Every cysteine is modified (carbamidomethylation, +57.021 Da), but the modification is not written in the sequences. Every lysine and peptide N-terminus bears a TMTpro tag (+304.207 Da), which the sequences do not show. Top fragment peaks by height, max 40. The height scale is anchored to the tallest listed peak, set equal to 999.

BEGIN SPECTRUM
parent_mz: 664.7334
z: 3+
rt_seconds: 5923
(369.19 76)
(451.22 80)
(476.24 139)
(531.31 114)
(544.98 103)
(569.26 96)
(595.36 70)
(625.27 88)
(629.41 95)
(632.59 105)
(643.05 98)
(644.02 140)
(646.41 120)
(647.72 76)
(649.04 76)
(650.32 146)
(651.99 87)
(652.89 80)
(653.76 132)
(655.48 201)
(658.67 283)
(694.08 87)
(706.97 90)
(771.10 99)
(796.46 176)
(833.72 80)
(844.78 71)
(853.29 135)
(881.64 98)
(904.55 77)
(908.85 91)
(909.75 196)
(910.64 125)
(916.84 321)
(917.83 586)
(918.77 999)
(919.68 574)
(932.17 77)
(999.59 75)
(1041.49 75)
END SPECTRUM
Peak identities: 904.55: y7; 1041.49: y8; 369.19: b1^2+; 476.24: b3^2+; 544.98: b4^2+; 595.36: b5^2+; 796.46: b8^2+; 853.29: b9^2+; 909.75: b10^2+
Putative peptide: KTLHTCLELLR [very high]
Modified residues: only the fixed ones; Molecular formula: C76[13C]14H156N20[15N]4O23S; Monoisotopic mass: 1991.1847 Da; Explained intensity: 16%; Bonds covered: 7 of 10; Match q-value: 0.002; Protein: Double-strand break repair protein MRE11 (MRE11, P49959); Protein positions: 70-80; Observed mass: 1991.178 Da; Stretches of unproven order: T2-L3, C6-E8

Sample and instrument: Species sampled: Homo sapiens. Recorded for this sample: strain: HEK293A; material: cells; extract: streptavidin pulldown of biotinylated proteins; multiplexed conditions: Galphaq(Q209L)-TurboID, Galphaq(wild type)-TurboID, TurboID-CaaX control. The protease here was trypsin. Which instrument and fragmentation? Orbitrap Fusion and CID. Fragment m/z values are accurate only to about 0.5.